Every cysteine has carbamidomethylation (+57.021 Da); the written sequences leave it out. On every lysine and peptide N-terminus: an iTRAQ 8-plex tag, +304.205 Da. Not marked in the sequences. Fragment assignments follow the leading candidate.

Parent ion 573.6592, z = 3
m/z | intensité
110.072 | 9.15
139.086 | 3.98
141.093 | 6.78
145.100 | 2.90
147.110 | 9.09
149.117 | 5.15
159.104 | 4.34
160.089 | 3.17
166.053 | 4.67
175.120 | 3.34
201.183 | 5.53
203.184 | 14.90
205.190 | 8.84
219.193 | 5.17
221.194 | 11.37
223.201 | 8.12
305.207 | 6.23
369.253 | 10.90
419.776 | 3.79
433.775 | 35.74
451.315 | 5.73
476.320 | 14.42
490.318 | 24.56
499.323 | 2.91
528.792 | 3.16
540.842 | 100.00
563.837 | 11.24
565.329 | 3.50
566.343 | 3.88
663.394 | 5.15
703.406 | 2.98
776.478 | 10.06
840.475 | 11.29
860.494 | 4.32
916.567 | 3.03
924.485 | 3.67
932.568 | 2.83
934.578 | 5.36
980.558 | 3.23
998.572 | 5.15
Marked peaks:
451.315: y1+
566.343: y2+
703.406: y3+
528.792: y6++
663.394: b4+
998.572: b7-H2O+
110.072: immonium H
Shortlist:
1) LSSAPQQHDK | 90%
Modifications: only the fixed ones | Molecular formula: C60[13C]14H123N21[15N]2O23 | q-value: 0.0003 | Protein match: Delta(24)-sterol reductase (C7M84_013917, A0A3R7Q404) | Residues: 39-48 | Measured neutral mass: 1717.956 Da | Stretches of unproven order: L1-A4, P5-Q7

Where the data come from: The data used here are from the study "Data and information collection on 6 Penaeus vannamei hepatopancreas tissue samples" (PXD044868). Derived from Penaeus vannamei. Sample details: material: hepatopancreas; treatment: white spot syndrome virus infection; time: 12 h post infection. Enzymatic digestion was performed using trypsin. Acquisition was done on Q Exactive HF.